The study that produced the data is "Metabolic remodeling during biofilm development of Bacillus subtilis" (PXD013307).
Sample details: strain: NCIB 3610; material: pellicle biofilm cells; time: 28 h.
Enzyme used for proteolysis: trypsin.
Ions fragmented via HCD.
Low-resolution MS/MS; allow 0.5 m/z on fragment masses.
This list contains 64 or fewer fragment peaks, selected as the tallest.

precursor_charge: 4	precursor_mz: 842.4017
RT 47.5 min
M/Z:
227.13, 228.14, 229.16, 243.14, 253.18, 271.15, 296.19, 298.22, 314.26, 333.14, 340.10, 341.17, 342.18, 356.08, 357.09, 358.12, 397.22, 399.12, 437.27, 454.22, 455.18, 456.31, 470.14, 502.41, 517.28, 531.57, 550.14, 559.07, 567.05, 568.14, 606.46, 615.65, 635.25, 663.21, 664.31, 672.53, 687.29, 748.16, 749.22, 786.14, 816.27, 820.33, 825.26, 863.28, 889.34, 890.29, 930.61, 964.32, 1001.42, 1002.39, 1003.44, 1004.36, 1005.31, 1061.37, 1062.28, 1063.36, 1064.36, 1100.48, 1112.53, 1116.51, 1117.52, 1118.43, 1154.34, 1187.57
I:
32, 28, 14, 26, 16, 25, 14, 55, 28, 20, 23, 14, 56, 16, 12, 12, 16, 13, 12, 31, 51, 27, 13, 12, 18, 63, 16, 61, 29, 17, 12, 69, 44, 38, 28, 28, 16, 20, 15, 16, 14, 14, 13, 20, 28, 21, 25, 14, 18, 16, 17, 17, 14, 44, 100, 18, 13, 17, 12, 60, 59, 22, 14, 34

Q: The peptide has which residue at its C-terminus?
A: R (arginine).

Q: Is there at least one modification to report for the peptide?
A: Yes; carbamidomethylation on C29.

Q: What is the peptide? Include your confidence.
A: LDEKGEPTLELNDKGGYFDLAPTDLGENC(cam)R (confidence 99%)

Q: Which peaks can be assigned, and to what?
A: 635.25 (y(5)); 748.16 (y(6)); 863.28 (y(7)); 964.32 (y(8)); 1061.37 (y(9)); 531.57 (y(9)++); 1112.53 (b(10)); 820.33 (b(15)++); 340.10 (b(3)-H2O); 930.61 (b(17)++ or b(26)+++)

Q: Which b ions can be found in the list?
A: b10 and b15.

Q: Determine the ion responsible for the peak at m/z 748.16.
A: m/z 748.16, ion y(6), the last 6 residues (LGENCR), charge 1+.

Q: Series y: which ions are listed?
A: y5, y6, y7, y8 and y9.

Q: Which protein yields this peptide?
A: Glutamine synthetase (glnA, P12425), residues 140 to 169.